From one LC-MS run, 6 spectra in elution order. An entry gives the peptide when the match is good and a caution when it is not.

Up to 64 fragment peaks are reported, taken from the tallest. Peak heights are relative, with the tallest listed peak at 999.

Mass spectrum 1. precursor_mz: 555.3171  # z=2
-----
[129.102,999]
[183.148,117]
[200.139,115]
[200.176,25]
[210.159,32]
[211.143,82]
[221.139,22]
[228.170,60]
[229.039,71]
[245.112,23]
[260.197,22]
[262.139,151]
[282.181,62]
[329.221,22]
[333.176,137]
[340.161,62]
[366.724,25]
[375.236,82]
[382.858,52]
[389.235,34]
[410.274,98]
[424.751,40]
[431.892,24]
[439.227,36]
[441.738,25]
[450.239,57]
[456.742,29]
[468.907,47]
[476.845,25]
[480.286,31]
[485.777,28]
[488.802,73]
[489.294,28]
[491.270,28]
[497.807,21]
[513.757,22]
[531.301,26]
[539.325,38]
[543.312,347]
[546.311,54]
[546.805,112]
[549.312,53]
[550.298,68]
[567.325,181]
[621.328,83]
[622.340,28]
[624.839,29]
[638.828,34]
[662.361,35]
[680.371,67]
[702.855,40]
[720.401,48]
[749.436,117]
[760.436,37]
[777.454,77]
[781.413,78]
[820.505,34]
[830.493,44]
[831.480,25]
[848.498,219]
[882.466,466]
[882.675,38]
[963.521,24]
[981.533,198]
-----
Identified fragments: 262.139 y2; 333.176 y3; 543.312 y5; 680.371 y6; 781.413 y7; 882.466 y8; 441.738 y8++; 981.533 y9; 491.270 y9++; 228.170 b2; 329.221 b3; 567.325 b5; 777.454 b7; 389.235 b7++; 848.498 b8; 424.751 b8++; 488.802 b9++; 245.112 y2-NH3; 662.361 y6-H2O; 963.521 y9-H2O; 210.159 b2-H2O; 211.143 b2-NH3; 549.312 b5-H2O; 550.298 b5-NH3; 760.436 b7-NH3; 830.493 b8-H2O; 831.480 b8-NH3; 480.286 b9-NH3++; 200.176 a2; 539.325 a5; 820.505 a8; 546.311 precursor-H2O++; 546.805 precursor-NH3++; 200.139 int(AK); 282.181 int(PLA); 340.161 int(TTH); 410.274 int(PLAK); 439.227 int(VTTH)
Hits:
1. KVTTHPLAKD	0.99
Bonds covered: 8 of 9

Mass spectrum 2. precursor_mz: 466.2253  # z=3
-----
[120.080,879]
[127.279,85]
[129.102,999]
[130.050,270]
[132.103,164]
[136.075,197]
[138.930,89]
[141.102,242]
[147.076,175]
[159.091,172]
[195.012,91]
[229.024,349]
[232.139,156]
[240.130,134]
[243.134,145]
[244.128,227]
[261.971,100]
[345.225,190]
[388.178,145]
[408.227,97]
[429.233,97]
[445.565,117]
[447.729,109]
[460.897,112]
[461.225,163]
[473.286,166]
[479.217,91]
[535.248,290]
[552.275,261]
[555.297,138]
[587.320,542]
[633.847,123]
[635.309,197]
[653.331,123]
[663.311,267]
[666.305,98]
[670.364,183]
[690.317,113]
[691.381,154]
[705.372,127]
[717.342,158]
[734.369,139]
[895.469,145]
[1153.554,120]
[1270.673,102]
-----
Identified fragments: 232.139 y2; 345.225 y3; 473.286 y4; 587.320 y5; 734.369 y6; 1153.554 y10; 244.128 b2; 388.178 b4; 535.248 b5; 663.311 b6; 670.364 y6-CH4SO; 717.342 y6-NH3; 635.309 a6; 120.080 immonium F
Hits:
1. KDSGFQM(+15.99)NQLRG	0.99
Bonds covered: 8 of 11

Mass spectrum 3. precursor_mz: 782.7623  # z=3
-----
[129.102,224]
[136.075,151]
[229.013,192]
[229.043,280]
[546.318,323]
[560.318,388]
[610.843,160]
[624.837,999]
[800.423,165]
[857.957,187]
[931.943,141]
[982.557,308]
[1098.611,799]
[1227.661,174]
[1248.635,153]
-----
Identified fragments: 1098.611 y11; 1227.661 y12; 982.557 b9; 560.318 b10++; 624.837 b11++; 857.957 b16++; 129.102 y1-H2O; 800.423 y8-NH3
Hits:
1. KRLEAELAAHEPAIQGVLDTGK	0.60
2. something else	0.40

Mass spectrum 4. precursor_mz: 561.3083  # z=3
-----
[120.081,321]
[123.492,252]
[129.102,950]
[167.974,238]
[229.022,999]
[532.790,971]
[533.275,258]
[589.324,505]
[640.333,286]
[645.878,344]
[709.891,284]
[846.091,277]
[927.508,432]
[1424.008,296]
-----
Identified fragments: 927.508 b9; 532.790 b10++; 589.324 b11++; 645.878 b12++; 709.891 b13++
Hits:
1. KEEVASALVHILQSTG	0.90
Bonds covered: 5 of 15

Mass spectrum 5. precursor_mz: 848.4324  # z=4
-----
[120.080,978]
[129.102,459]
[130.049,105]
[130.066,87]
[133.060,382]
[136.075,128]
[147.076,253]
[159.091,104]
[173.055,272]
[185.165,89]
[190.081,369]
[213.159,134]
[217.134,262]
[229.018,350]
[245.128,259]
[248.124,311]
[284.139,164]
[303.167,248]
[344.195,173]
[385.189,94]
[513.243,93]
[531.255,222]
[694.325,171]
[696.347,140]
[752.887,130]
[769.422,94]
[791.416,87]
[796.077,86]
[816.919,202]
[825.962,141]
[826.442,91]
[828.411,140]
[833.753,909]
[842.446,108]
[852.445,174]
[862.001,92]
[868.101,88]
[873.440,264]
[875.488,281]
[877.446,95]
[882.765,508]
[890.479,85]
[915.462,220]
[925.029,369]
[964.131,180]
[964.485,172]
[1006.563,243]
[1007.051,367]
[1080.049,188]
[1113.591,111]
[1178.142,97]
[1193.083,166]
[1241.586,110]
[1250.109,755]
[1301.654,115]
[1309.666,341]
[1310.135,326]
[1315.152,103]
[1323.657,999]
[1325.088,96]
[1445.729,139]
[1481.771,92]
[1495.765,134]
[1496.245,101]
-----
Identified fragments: 133.060 y1; 190.081 y2; 303.167 y3; 696.347 b11++; 752.887 b12++; 816.919 b13++; 852.445 b14++; 1080.049 b18++; 1193.083 b20++; 1250.109 b21++; 833.753 b21+++; 1323.657 b22++; 882.765 b22+++; 1445.729 b24++; 964.131 b24+++; 173.055 y2-NH3; 1241.586 b21-NH3++; 1315.152 b22-NH3++; 185.165 int(VL-CO); 213.159 int(VL); 217.134 int(FP-CO); 245.128 int(FP); 344.195 int(PFV); 120.080 immonium F; 159.091 immonium W
Hits:
1. KTLDSWRDEFLIQASPRDPENFPFVVLGN	0.90
Bonds covered: 12 of 28

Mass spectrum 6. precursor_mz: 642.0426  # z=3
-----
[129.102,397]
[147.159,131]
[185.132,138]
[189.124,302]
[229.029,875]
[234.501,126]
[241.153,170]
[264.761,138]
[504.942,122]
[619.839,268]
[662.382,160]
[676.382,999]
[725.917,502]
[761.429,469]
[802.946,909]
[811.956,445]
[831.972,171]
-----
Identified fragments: 189.124 y2; 619.839 b11++; 676.382 b12++; 725.917 b13++; 761.429 b14++; 811.956 b15++; 802.946 b15-H2O++
Hits:
1. KDLPESALRDLIVATIAV	0.90
Bonds covered: 6 of 17

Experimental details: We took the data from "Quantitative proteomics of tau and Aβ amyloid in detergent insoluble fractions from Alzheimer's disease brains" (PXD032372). The sample material stems from Homo sapiens. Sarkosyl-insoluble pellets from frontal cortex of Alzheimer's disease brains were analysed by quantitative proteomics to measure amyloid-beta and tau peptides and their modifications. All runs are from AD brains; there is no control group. Recorded for this sample: material: frontal cortex; clinical group: Alzheimer's disease. For digestion, Lys-N was used. The peptide ions were fragmented by HCD; the mass spectrometer was Orbitrap Eclipse.